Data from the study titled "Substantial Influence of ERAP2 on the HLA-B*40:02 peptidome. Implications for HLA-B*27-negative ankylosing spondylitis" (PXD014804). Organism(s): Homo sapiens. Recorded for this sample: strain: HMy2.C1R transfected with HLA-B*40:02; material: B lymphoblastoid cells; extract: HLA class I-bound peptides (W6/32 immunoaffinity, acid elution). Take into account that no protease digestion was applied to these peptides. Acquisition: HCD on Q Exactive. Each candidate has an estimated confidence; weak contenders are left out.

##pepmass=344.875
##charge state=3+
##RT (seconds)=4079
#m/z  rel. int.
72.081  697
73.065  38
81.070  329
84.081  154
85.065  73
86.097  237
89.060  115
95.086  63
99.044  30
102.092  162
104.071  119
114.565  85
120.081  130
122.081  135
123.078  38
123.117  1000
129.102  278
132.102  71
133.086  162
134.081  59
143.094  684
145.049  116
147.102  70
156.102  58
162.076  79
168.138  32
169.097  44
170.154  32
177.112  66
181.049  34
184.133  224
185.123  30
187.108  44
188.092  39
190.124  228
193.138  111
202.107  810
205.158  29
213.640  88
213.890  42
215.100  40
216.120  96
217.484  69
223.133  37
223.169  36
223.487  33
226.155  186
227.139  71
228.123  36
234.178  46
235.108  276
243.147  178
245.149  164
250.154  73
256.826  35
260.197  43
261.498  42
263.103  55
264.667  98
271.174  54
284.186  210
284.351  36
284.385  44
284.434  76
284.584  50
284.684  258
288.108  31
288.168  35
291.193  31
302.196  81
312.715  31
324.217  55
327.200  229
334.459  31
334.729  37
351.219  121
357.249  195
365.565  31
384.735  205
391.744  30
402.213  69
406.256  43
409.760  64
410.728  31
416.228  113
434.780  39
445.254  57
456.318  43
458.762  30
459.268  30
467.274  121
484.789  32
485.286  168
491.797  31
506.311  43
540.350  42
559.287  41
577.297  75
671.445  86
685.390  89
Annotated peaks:
y1: 132.102
y2: 260.197
y3: 357.249
y4: 456.318
y6: 671.445
y7++: 409.760
y8++: 467.274
b2: 215.100
b5: 577.297
y8-NH3++: 458.762
b5-H2O: 559.287
a2: 187.108
immonium V: 72.081
immonium K-NH3: 84.081
immonium L/I: 86.097
immonium F: 120.081
y8-NH3++ isotope: 459.268
Best hit: VDFSKVPKL 99%
Mods: none | Elemental formula: C49H81N11O13 | Theoretical neutral mass: 1031.6015 Da | Share of listed intensity explained: 18% | Bonds covered: 7 of 8 | From protein: Acetyl-CoA acetyltransferase, mitochondrial (ACAT1, P24752) | Position in protein: 259-267 | Species: Homo sapiens | Order not shown by the fragments: S4-K5